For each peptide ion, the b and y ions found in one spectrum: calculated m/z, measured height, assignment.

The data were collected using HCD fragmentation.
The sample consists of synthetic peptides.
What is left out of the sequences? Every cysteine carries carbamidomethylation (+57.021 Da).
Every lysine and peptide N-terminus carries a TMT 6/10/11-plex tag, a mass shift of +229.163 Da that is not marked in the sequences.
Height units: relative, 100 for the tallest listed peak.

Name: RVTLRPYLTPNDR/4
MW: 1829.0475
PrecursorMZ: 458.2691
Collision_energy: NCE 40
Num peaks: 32
175.119 86 y1
193.639 15 b1++
251.124 20 y4++
285.862 6 b5+++
290.146 10 y2
293.697 7 b3++
301.648 1 y5++
318.213 2 b6+++
350.239 10 b4++
372.568 11 b7+++
386.271 5 b1
404.189 30 y3
410.262 10 b8+++
428.290 8 b5++
443.945 15 b9+++
476.296 4 b10+++
476.816 3 b6++
501.242 100 y4
514.310 5 b11+++
552.653 6 b12+++
558.348 11 b7++
602.289 18 y5
614.890 8 b8++
622.841 2 y10++
665.414 7 b9++
673.365 5 y11++
699.471 3 b4
715.373 8 y6
722.899 3 y12++
770.962 2 b11++
878.437 3 y7
975.489 5 y8

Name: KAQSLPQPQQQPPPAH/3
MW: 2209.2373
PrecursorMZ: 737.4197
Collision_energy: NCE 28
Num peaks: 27
156.077 21 y1
324.167 9 y3
329.736 1 b2++
393.766 4 b3++
421.219 25 y4
437.282 11 b4++
493.824 53 b5++
500.254 15 y9++
518.272 100 y5
542.350 4 b6++
587.428 2 b1
606.379 66 b7++
612.810 15 y11++
646.331 2 y6
654.906 2 b8++
718.935 17 b9++
782.964 23 b10++
786.524 2 b3
846.994 93 b11++
873.556 4 b4
895.520 4 b12++
986.640 20 b5
999.501 16 y9
1028.091 8 b15++
1211.751 12 b7
1224.612 10 y11
1692.980 1 b11

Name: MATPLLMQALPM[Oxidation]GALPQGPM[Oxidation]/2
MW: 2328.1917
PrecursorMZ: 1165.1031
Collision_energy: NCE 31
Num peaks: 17
166.053 3 y1
263.106 21 y2
320.127 39 y3
361.211 2 b1
432.248 2 b2
448.186 3 y4
533.295 11 b3
545.239 100 y5
658.323 9 y6
743.432 7 b5
786.381 1 y8
856.516 16 b6
987.557 10 b7
1030.470 11 y10
1115.615 10 b8
1186.653 20 b9
1299.737 33 b10

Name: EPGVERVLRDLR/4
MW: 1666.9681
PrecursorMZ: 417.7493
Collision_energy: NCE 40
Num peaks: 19
175.119 25 y1
288.203 100 y2
309.866 9 y7+++
336.711 2 y5++
359.213 77 b1
386.245 5 y6++
403.230 9 y3
422.589 4 b9+++
437.261 34 y11+++
449.253 10 b6++
456.266 8 b2
460.931 9 b10+++
498.787 5 b7++
513.287 50 b3
528.817 3 y8++
555.329 3 b8++
606.862 3 y10++
612.355 7 b4
655.389 10 y11++

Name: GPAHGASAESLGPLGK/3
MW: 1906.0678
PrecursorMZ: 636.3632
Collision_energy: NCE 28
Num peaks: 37
273.694 2 y3++
296.674 3 b4++
322.221 38 y4++
325.185 9 b5++
350.731 12 y5++
360.703 17 b6++
376.276 14 y1
404.219 21 b7++
407.273 2 y6++
433.297 44 y2
439.738 16 b8++
450.789 2 y7++
455.282 4 b3
504.259 59 b9++
546.381 15 y3
547.775 68 b10++
592.340 10 b4
594.345 4 y10++
604.317 22 b11++
632.828 73 b12++
643.434 80 y4
649.362 2 b5
681.354 3 b13++
700.456 100 y5
720.399 6 b6
737.896 3 b14++
762.423 4 y14++
807.431 2 b7
813.540 12 y6
878.468 3 b8
900.572 13 y7
1007.511 4 b9
1029.614 5 y8
1094.543 2 b10
1187.683 2 y10
1207.627 4 b11
1264.648 10 b12

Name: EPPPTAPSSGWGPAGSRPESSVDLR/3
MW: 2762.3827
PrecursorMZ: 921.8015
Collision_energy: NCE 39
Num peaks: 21
175.119 17 y1
288.203 100 y2
359.213 34 b1
403.230 2 y3
456.266 12 b2
676.362 5 y6
685.855 1 y13++
714.365 2 y14++
751.419 1 b5
822.456 3 b6
835.916 1 y16++
879.432 1 y17++
902.458 7 y8
922.948 2 y18++
971.474 8 y19++
1006.993 3 y20++
1057.517 3 y21++
1106.043 5 y22++
1154.569 5 y23++
1203.096 7 y24++
1238.601 1 b23++

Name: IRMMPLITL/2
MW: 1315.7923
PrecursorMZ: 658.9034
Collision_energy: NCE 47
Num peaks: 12
132.102 18 y1
233.150 28 y2
343.254 18 b1
381.222 34 b4++
429.748 100 b5++
486.290 25 b6++
499.355 22 b2
542.832 2 b7++
630.396 11 b3
761.436 20 b4
858.489 13 b5
971.573 18 b6

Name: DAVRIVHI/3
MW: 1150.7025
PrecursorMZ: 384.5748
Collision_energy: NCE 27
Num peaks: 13
132.102 32 y1
269.161 11 y2
336.206 28 b4++
345.197 15 b1
368.229 2 y3
392.748 25 b5++
404.264 5 y7++
416.234 12 b2
442.282 100 b6++
481.313 2 y4
510.811 92 b7++
515.303 4 b3
883.556 3 b6

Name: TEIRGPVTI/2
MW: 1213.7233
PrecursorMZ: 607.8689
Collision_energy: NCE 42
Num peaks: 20
132.102 18 y1
233.150 59 y2
331.218 30 b1
332.218 3 y3
365.226 66 b4++
393.737 18 b5++
429.271 7 y4
442.264 12 b6++
442.764 4 y8++
460.260 100 b2
486.292 5 y5
491.798 20 b7++
542.322 20 b8++
573.345 41 b3
642.393 24 y6
729.446 4 b4
755.477 39 y7
883.520 4 b6
884.520 12 y8
982.588 1 b7

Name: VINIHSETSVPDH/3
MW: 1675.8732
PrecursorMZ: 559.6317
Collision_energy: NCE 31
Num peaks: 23
156.077 100 y1
271.104 16 y2
329.239 5 b1
368.156 97 y3
403.758 38 b5++
442.323 7 b2
447.274 27 b6++
467.225 5 y4
504.723 13 y9++
511.795 28 b7++
556.366 53 b3
562.319 25 b8++
605.835 22 b9++
655.305 6 y6
655.369 4 b10++
669.450 73 b4
674.828 1 y12++
761.409 14 b12++
784.347 6 y7
806.509 7 b5
871.379 19 y8
893.541 2 b6
1008.438 4 y9

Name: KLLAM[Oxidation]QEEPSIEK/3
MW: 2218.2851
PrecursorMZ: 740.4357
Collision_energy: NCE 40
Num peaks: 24
294.218 18 b1++
350.760 37 b2++
376.276 56 y1
401.747 6 y5++
407.302 60 b3++
442.820 61 b4++
505.318 58 y2
516.338 12 b5++
580.367 10 b6++
587.428 31 b1
618.402 29 y3
644.889 11 b7++
700.512 21 b2
705.434 42 y4
709.410 4 b8++
802.487 100 y5
813.596 25 b3
884.633 25 b4
931.530 13 y6
1031.669 2 b5
1060.572 7 y7
1159.727 1 b6
1188.631 3 y8
1417.812 1 b8

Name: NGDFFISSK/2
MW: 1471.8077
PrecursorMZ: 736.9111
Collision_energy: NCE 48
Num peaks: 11
344.213 23 b1
376.276 16 y1
401.235 11 b2
463.308 12 y2
516.262 100 b3
550.340 19 y3
663.330 23 b4
663.424 3 y4
810.398 13 b5
923.482 2 b6
957.561 2 y6

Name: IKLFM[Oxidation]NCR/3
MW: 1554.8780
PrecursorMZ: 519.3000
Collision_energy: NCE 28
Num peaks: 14
175.119 41 y1
335.150 7 y2
343.254 29 b1
350.760 54 b2++
407.302 73 b3++
449.193 15 y3
480.836 100 b4++
554.354 32 b5++
596.228 5 y4
607.323 29 y7++
611.375 27 b6++
691.390 27 b7++
743.296 10 y5
856.380 7 y6